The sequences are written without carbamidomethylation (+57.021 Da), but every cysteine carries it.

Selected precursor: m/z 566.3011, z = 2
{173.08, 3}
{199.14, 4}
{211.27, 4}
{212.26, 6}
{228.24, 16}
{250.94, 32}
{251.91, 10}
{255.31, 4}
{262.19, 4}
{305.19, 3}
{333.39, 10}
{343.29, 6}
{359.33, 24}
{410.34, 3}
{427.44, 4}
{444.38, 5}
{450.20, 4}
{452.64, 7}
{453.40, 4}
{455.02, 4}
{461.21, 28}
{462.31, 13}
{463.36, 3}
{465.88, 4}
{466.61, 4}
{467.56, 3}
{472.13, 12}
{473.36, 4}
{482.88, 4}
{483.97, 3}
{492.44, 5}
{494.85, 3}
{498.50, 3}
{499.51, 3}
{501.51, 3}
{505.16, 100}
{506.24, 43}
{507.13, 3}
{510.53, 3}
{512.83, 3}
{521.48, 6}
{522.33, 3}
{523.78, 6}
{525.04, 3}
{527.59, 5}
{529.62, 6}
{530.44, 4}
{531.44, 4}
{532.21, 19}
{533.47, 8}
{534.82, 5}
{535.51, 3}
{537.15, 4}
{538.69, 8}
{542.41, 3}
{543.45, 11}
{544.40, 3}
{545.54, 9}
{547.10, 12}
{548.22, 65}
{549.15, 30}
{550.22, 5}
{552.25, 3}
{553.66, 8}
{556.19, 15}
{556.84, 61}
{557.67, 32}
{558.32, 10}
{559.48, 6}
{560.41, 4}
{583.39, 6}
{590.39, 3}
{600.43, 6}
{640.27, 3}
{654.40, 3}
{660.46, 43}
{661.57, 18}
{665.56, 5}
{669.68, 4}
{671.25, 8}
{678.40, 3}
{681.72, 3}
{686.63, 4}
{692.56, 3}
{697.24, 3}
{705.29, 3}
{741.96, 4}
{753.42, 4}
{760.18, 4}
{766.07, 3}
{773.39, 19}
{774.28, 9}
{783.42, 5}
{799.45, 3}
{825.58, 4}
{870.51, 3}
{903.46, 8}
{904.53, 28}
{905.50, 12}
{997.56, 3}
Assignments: b2-NH3 = 211.27 | b2 = 228.24 | y2 = 262.19 | y3 = 333.39 | b3 = 359.33 | y5 = 461.21 | b4 = 472.13 | y6 = 532.21 | parent-H2O 2+ = 556.84 | b5-NH3 = 583.39 | b5 = 600.43 | b6-NH3 = 654.40 | y7 = 660.46 | y7 isotope = 661.57 | y8 = 773.39 | y8 isotope = 774.28 | b8 = 799.45 | b9 = 870.51 | y9 = 904.53 | y9 isotope = 905.50
First choice: INMIQAGAASR
Assignment confidence: very strong
Modifications: none
Elemental formula: C46H82N16O15S
Intensity explained: 33%
Bond coverage: 7 of 10
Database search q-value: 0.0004

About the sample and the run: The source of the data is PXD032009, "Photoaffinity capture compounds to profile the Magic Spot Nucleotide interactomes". The study's record names Escherichia coli and Salmonella enterica subsp. enterica serovar Typhimurium. The protease used was trypsin. Fragments were measured at unit resolution, so match them within 0.5 m/z.